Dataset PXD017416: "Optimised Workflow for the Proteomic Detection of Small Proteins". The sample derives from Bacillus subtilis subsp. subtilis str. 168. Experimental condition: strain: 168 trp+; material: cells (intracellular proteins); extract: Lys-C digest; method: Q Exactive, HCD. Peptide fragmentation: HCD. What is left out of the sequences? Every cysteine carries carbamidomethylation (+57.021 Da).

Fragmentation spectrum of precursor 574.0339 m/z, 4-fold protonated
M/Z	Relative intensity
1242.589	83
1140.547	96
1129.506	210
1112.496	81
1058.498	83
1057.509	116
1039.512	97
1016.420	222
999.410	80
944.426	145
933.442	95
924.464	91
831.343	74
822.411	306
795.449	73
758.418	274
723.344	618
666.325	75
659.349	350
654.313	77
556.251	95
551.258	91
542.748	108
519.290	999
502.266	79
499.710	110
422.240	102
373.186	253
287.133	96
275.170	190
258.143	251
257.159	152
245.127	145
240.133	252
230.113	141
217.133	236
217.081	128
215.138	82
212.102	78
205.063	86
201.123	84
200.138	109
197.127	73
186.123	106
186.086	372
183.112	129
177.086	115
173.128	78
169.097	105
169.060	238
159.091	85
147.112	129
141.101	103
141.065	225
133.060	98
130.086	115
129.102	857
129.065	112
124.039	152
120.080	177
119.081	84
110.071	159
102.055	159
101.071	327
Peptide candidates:
- ANTDEEARELLTQVGM[+15.9949]PFQK, probability 99%
Molecular formula: C97H157N27O35S | Calculated mass: 2292.1056 Da | Bonds covered: 12 of 19 | Order not fixed by the main ion series: A1-N2, D4-E9, T12-Q13
Marked peaks:
m/z 101.07: immonium Q
m/z 102.06: immonium E
m/z 120.08: immonium F
m/z 129.10: y1-H2O
m/z 130.09: y1-NH3
m/z 147.11: y1
m/z 169.06: b2-NH3
m/z 186.09: b2
m/z 197.13: internal LT-H2O
m/z 205.06: internal GM[+15.9949]
m/z 212.10: internal TQ-H2O
m/z 215.14: internal LT
m/z 217.08: internal TD
m/z 217.13: internal PF-CO
m/z 230.11: internal TQ
m/z 245.13: internal PF
m/z 257.16: y2-H2O
m/z 258.14: y2-NH3
m/z 275.17: y2
m/z 287.13: b3
m/z 373.19: internal PFQ
m/z 422.24: y3
m/z 499.71: b9-H2O^2
m/z 502.27: y4-NH3
m/z 519.29: y4
m/z 556.25: b10-H2O^2
m/z 659.35: y6-CH4SO
m/z 666.33: y5
m/z 723.34: y6
m/z 758.42: y7-CH4SO
m/z 822.41: y7
m/z 933.44: y8-NH3
m/z 1016.42: b9
m/z 1129.51: b10
m/z 1242.59: b11